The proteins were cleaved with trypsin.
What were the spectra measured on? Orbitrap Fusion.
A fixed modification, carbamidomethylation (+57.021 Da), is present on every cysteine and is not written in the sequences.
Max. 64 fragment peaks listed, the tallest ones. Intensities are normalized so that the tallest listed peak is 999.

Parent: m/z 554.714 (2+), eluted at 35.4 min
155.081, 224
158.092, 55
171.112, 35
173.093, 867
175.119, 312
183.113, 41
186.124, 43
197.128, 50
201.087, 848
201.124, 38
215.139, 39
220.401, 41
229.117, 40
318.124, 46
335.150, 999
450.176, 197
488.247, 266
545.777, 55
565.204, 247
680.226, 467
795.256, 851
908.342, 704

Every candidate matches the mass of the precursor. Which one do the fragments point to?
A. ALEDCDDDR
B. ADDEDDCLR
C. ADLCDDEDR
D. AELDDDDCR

Select D (AELDDDDCR).

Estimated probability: 99%
Fragment annotation:
y1-NH3 158.092
a2 173.093
y1 175.119
b2 201.087
int LD-CO 201.124
int LD 229.117
y2-NH3 318.124
y2 335.150
y3 450.176
y4 565.204
y5 680.226
y6 795.256
y7 908.342